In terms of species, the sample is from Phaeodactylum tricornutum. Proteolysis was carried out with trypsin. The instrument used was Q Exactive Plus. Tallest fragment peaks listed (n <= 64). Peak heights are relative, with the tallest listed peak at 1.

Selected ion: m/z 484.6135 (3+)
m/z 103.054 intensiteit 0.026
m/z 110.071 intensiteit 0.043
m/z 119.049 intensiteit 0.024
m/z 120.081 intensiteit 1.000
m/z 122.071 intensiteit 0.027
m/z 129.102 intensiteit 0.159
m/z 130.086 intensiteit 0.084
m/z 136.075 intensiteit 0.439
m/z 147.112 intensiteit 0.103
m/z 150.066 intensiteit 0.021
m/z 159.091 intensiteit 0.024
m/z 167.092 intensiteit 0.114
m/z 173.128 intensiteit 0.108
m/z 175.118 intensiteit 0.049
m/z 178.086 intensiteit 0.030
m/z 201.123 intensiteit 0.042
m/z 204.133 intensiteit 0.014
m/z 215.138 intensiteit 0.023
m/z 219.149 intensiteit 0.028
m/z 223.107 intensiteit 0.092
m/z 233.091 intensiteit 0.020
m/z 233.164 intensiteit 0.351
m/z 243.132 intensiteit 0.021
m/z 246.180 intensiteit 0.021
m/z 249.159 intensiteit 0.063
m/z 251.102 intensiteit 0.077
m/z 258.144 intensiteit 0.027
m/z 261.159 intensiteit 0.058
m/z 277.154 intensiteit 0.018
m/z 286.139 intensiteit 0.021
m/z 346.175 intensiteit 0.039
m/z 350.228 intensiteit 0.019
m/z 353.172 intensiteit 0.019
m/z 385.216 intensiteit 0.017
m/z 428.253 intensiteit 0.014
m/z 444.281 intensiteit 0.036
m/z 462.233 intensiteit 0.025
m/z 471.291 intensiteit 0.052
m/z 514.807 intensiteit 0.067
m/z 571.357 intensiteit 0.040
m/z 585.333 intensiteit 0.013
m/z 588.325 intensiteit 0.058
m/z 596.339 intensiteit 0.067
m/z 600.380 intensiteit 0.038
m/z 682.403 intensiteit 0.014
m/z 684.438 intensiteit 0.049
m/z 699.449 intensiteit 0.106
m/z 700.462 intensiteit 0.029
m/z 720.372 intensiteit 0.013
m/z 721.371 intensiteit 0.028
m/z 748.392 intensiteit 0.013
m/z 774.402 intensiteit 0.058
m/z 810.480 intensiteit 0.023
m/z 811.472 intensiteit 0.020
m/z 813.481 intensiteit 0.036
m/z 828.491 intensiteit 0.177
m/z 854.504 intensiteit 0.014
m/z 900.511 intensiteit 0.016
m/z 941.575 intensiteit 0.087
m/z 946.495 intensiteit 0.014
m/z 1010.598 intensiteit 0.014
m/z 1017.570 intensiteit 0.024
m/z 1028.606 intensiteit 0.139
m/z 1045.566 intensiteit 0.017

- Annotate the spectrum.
  120.081: imm. F, 129.102: y1-H2O, 130.086: y1-NH3, 136.075: imm. Y, 147.112: y1, 173.128: internal SI-CO, 201.123: internal SI, 215.138: internal IE-CO, 223.107: internal YS-CO, 233.091: internal YS-H2O, 233.164: a2, 243.132: internal IE, 246.180: y2, 249.159: internal LY-CO, 251.102: internal YS, 261.159: b2, 277.154: internal LY, 350.228: y6^2+, 385.216: internal EVR, 444.281: y4, 471.291: y8^2+, 514.807: y9^2+, 596.339: y10^2+, 600.380: y5, 699.449: y6, 810.480: y7-H2O, 811.472: y7-NH3, 828.491: y7, 941.575: y8, 1010.598: y9-H2O, 1028.606: y9

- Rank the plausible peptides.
  FLYSIEVRPTVK, 0.99

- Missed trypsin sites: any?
  It has none.

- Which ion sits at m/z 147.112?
  m/z 147.112 = y1; the last residue (K), charge 1+.

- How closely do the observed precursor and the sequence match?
  With a calculated m/z of 484.6134, the error comes to +0.2 ppm.

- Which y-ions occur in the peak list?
  y1, y2, y4, y5, y6, y7, y8, y9 and y10.